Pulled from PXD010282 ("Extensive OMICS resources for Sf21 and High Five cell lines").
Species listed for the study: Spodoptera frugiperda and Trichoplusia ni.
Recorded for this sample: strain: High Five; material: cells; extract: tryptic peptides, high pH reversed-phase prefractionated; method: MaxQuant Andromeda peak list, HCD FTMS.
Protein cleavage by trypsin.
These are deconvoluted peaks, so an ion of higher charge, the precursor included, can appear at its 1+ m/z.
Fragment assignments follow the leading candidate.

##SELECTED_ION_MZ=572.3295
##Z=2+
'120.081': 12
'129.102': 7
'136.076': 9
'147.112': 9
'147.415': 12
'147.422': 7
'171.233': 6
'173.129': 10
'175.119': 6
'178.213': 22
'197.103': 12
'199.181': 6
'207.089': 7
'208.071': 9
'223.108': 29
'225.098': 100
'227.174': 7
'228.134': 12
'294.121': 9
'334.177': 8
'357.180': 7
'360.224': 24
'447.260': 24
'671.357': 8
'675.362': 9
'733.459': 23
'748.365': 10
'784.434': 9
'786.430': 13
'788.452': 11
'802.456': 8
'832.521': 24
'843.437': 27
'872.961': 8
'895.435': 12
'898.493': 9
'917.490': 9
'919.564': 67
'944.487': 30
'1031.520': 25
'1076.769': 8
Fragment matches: {"147.11": "y1", "360.22": "y3", "733.46": "y6", "832.52": "y7", "919.56": "y8", "225.10": "b2", "671.36": "b6", "784.43": "b7", "898.49": "b8", "129.10": "y1-H2O", "207.09": "b2-H2O", "294.12": "b3-H2O", "197.10": "a2", "199.18": "int LI-CO", "227.17": "int LI", "228.13": "int IN", "334.18": "int SVF", "447.26": "int SVFL", "120.08": "Imm-F"}
Possible peptides:
1) SHSVFLINVK: 0.99
PTMs: none
Formula: C53H86N14O14
Calculated mass: 1142.6448 Da
Matched intensity: 57%
Backbone bonds with an ion: 7 of 9
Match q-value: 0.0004
Observed mass: 1142.644 Da
Residues whose order the peaks leave open: S1-H2, F5-L6